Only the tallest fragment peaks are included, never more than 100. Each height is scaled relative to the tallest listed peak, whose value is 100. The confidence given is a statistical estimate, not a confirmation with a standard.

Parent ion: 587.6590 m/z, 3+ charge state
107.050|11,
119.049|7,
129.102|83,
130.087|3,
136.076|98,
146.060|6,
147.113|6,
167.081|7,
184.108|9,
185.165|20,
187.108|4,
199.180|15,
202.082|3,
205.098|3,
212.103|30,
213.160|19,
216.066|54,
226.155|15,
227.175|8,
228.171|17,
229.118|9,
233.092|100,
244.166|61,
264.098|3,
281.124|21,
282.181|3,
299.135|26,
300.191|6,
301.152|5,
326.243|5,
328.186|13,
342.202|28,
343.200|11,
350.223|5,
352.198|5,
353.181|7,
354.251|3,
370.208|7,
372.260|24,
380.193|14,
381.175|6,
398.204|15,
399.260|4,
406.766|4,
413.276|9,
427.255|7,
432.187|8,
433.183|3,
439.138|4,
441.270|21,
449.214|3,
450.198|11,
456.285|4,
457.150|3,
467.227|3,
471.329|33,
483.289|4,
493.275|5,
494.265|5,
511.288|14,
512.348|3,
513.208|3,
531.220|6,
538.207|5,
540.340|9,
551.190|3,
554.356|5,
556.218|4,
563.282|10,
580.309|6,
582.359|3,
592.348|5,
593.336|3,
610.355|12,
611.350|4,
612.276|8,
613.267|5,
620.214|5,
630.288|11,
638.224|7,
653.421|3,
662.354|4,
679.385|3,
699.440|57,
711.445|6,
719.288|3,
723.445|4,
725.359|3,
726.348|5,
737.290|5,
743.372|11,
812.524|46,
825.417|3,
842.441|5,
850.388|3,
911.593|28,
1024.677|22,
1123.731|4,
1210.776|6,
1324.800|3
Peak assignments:
y1 +K	147.11
y2 +P	244.17
y3 +K	372.26
y4 +V	471.33
y6 +ID	699.44
y6^2	350.22
y7 +I	812.52
y7^2	406.77
y8 +V	911.59
y9 +L	1024.68
y11 +SV	1210.78
b4	551.19
b5 +S	638.22
b6 +V	737.29
y1-H2O	129.10
y1-NH3	130.09
y2-H2O	226.16
y3-H2O	354.25
b5-H2O	620.21
b6-H2O	719.29
int(SVL-H2O)	282.18
int(SVL)	300.19
int(NSV)	301.15
int(LVI)	326.24
int(IDV)	328.19
int(IID)	342.20
int(DVK)	343.20
int(SVLV)	399.26
int(VIID)	441.27
Imm-Y	136.08
Peptide matches:
#1 YC(+57.02)P(+15.99)NSVLVIIDVKPK - 65%
#2 other - 35%
Precursor neutral mass: 1759.955 Da

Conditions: Taxonomy: Homo sapiens. Formaldehyde cross-linking, lysis with bortezomib, anti-FLAG agarose pull-down, 3xFLAG peptide elution, decrosslinking in LDS buffer, short SDS-PAGE, in-gel trypsin digestion, LC-MS/MS on Q Exactive. Sample conditions: strain: HCT116; material: cells; genotype: PSMD6-EGFP-3xFLAG knock-in (homozygous); treatment: formaldehyde cross-linking 0.2%; extract: anti-FLAG pull-down, FLAG peptide elution. The digesting enzyme was trypsin. Instrument = Q Exactive; fragmentation = HCD.